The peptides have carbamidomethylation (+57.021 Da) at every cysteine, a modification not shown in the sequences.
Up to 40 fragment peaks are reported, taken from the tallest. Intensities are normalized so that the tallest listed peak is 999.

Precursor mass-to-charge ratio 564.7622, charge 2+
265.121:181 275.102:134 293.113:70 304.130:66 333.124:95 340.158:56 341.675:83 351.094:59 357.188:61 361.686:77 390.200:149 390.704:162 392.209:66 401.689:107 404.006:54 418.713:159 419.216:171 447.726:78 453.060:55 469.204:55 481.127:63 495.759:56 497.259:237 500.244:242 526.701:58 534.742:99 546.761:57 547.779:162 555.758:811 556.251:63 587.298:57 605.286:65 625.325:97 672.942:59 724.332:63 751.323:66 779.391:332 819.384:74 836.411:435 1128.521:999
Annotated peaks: parent (1128.521); parent-H2O²⁺ (555.758); y8 (836.411); y7 (779.391); y9²⁺ (500.244); y4 (497.259); a2 (265.121); y8²⁺ 13C (419.216); y8²⁺ (418.713); y7²⁺ (390.200); b2-H2O (275.102); y5 (625.325); y6²⁺ (341.675); y8-NH3 (819.384); b2 (293.113); b7-H2O (751.323); parent-NH3²⁺ (556.251)
Interpretation: EYGPGQHGQR
ID confidence: 0.99
Other contenders: none
Monoisotopic mass: 1127.5108 Da | Mass error: -0.9 ppm | Matched intensity: 71% | Bonds covered: 6 of 9 | Source protein: Small ribosomal subunit protein uS4 (rpsD, Q57DS5) | Protein positions: 31-40 | Species: Brucella abortus | Stretches of unproven order: H7-R10

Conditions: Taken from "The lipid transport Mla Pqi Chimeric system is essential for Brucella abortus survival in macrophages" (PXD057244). The sample was prepared from Brucella abortus. For digestion, trypsin was used. Data acquired on timsTOF Pro.